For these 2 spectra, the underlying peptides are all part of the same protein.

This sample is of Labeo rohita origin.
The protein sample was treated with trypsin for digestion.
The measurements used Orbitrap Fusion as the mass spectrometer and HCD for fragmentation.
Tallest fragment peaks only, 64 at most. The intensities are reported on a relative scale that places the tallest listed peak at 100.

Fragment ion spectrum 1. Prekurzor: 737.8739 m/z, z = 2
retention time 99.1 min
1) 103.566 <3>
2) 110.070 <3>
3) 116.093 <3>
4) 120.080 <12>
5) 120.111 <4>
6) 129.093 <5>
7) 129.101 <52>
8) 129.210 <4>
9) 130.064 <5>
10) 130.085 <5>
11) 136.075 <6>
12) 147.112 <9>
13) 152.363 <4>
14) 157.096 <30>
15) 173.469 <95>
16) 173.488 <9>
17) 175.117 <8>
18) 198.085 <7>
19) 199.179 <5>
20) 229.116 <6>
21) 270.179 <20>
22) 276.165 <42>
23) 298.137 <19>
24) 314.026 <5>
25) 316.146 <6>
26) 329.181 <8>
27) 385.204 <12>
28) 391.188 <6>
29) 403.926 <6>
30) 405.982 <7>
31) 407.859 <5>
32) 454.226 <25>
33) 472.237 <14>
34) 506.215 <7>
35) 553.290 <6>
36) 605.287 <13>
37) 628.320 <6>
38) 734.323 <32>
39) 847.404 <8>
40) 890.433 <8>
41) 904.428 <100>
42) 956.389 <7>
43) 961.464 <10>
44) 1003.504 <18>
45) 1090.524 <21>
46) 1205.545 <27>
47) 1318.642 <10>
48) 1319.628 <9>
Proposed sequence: (carb)-ILDSVGIEVDDTR (strong, 90%)
Explained peaks:
ion	m/z
y8	904.428
a1	129.101
y2	276.165
y6	734.323
b1	157.096
y11	1205.545
b4-H2O	454.226
y10	1090.524
b2	270.179
internal LDS-H2O	298.137
y9	1003.504
b4	472.237
y5	605.287
b3	385.204
y12	1318.642
y1	175.117
y7	847.404
y4	506.215
y3	391.188
b5-H2O	553.290
internal LD	229.116
internal LDS	316.146
b6	628.320

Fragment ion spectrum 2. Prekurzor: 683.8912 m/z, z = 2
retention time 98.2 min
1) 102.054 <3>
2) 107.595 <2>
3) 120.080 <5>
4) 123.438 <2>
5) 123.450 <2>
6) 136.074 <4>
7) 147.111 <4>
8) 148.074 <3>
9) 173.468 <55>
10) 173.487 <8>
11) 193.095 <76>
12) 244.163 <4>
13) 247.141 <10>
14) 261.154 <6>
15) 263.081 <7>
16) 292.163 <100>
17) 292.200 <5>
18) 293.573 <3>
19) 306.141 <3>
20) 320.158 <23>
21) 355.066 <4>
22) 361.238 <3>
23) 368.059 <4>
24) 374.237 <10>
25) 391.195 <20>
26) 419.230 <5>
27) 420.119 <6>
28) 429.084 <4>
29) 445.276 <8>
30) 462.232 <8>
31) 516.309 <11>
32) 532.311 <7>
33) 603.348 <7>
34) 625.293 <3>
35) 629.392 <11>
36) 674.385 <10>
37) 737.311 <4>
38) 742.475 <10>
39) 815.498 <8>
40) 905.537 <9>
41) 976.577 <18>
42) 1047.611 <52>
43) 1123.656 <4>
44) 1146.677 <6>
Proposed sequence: (cam)-YVAAYLLAALGGK (strong, 85%)
Explained peaks:
ion	m/z
a2	292.163
a1	193.095
y11	1047.611
b2	320.158
b3	391.195
y10	976.577
y7	629.392
y6	516.309
y4	374.237
y8	742.475
y9	905.537
y5	445.276
b4	462.232
y12	1146.677
y3	261.154
y1	147.111
imm(Y)	136.074
b5	625.293
internal AAY	306.141

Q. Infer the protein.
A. Large ribosomal subunit protein P2 (ROHU_009309, A0A498N7B5).

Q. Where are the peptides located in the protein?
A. YVAAYLLAALGGK (26-38), ILDSVGIEVDDTR (49-61).

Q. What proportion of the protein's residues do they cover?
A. 26 of 137 residues, which is 19%.